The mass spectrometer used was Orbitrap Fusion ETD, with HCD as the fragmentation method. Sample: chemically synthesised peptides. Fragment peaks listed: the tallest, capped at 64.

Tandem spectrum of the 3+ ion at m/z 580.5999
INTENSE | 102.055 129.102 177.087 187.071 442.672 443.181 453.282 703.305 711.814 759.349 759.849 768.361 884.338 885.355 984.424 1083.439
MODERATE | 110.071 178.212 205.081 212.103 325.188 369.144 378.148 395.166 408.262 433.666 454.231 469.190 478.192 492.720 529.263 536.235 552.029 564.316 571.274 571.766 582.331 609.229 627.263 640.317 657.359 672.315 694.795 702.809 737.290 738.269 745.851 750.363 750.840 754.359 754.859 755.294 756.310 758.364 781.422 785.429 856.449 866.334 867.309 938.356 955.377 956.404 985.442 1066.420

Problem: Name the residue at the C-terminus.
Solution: It is glycine (G).

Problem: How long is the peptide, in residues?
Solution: 16 residues in total.

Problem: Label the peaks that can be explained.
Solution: 102.055 = E immonium, 110.071 = H immonium, 187.071 = y2-18, 205.081 = y2, 212.103 = internal PN, 325.188 = internal PNL, 369.144 = b7-18(2+), 378.148 = b7(2+), 395.166 = b3, 433.666 = b8-18(2+), 442.672 = b8(2+), 443.181 = b8(2+) 13C, 453.282 = internal KPNL, 454.231 = internal PNLE, 469.190 = b9-18(2+), 478.192 = b9(2+), 529.263 = y5, 609.229 = b6-17, 640.317 = y6-17, 657.359 = y6, 702.809 = b13-18(2+), 703.305 = b13-17(2+), 711.814 = b13(2+), 737.290 = b7-18, 738.269 = b7-17, 755.294 = b7, 759.349 = b14-18(2+), 759.849 = b14-17(2+), 768.361 = b14(2+), 785.429 = y7, 856.449 = y8, 866.334 = b8-18, 867.309 = b8-17, 884.338 = b8, 938.356 = b9-17, 955.377 = b9, 1066.420 = b10-17, 1083.439 = b10

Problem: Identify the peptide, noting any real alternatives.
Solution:
1. QEHSGSEEAQKPNLEG | near certain, 99%

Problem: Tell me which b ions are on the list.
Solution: b3, b7, b8, b9, b10, b13 and b14.

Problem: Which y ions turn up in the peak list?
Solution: y2, y5, y6, y7 and y8.

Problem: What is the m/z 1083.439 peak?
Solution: The ion b10 accounts for m/z 1083.439: the first 10 residues (QEHSGSEEAQ), charge 1+.

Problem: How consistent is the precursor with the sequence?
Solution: A theoretical m/z of 580.5992 puts the error at +1.2 ppm.